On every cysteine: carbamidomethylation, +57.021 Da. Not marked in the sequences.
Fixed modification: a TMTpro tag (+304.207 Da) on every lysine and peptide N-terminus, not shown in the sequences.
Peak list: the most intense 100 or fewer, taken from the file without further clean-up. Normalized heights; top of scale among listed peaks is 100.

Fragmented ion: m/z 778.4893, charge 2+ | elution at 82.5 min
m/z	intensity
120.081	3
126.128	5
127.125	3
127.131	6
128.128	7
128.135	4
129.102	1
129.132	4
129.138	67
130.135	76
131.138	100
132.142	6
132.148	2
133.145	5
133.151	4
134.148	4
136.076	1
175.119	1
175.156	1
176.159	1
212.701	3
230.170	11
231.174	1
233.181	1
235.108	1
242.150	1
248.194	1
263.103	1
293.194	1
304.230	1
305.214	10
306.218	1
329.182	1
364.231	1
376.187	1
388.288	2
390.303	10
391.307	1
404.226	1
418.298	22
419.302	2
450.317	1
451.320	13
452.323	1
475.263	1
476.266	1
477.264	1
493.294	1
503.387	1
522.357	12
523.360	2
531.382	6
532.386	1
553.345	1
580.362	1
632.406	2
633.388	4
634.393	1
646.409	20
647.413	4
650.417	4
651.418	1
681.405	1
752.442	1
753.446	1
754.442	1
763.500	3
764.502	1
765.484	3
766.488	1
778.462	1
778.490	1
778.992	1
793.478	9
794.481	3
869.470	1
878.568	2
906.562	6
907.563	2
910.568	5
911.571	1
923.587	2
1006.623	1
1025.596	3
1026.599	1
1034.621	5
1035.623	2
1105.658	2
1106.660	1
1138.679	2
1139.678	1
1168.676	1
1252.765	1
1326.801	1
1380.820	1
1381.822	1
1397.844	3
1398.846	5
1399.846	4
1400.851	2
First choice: LIDFLQAK (firm)
Modified residues: only the fixed ones | Chemical formula: C61[13C]14H124N12[15N]4O18 | Theoretical neutral mass: 1554.9631 Da | Precursor mass error: +0.6 ppm | Matched intensity: 89% | Protein's organism: Rattus norvegicus
Peak assignments: y1 451.320, y2 522.357, y3 650.417, y4 763.500, y5 910.568, y6 1025.596, y7 1138.679, b1 418.298, b2 531.382, b3 646.409, b4 793.478, b5 906.562, b6 1034.621, b7 1105.658, y3-H2O 632.406, y3-NH3 633.388, a1 390.303, a2 503.387, a4 765.484, a5 878.568, a6 1006.623, prec 2+ 778.490, internal-DF-CO 235.108, internal-LQ 242.150, internal-DF 263.103, internal-IDF 376.187, immonium F 120.081, cleaved tag 305.214, reporter 126.128, reporter 127.125, reporter 127.131, reporter 128.128, reporter 128.135, reporter 129.132, reporter 129.138, reporter 130.135, reporter 131.138, reporter 132.142, reporter 132.148, reporter 133.145, reporter 133.151, reporter 134.148, cleaved tag iso1 306.218, a1 iso1 391.307, b1 iso1 419.302, y1 iso1 452.323, y2 iso1 523.360, b2 iso1 532.386, y3-NH3 iso1 634.393, b3 iso1 647.413, y3 iso1 651.418, y4 iso1 764.502, a4 iso1 766.488, prec 2+ iso1 778.992, b4 iso1 794.481, b5 iso1 907.563, y5 iso1 911.571, y6 iso1 1026.599, b6 iso1 1035.623, b7 iso1 1106.660, y7 iso1 1139.678

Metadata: Organism of origin: Rattus norvegicus. The sample: material: whole brain. The digestion used trypsin. Fragmentation by HCD; spectra measured on Orbitrap Fusion.